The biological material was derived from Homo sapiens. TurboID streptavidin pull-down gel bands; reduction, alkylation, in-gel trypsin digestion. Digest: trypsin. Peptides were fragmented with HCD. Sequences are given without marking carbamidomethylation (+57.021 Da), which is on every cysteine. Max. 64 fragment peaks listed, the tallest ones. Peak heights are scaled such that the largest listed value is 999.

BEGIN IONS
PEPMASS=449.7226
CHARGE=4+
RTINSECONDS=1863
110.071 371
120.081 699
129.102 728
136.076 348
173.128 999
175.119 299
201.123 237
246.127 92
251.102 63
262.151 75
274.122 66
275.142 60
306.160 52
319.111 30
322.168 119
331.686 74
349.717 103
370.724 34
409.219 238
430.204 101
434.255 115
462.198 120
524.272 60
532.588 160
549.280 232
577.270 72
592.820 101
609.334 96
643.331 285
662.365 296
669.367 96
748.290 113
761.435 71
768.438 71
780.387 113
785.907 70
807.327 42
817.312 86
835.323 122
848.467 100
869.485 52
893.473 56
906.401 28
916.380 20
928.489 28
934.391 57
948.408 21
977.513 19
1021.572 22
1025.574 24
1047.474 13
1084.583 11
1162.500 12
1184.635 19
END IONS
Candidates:
1) SLSREDMESVLDKMR (confident, 99%)
PTMs: none | Theoretical neutral mass: 1794.8604 Da | Mass error: +0.5 ppm | Intensity explained: 36% | Cleavages seen: 9 of 14 | Taxon: Homo sapiens | Measured neutral mass: 1794.861 Da | Stretches of unproven order: S1-L2, S3-M7
Marked peaks: {"173.128": "a2+", "175.119": "y1+", "201.123": "b2+", "275.142": "y4++", "306.160": "y2+", "331.686": "y5++", "434.255": "y3+", "532.588": "y13+++", "549.280": "y4+", "662.365": "y5+", "761.435": "y6+", "848.467": "y7+", "948.408": "b8+", "977.513": "y8+"}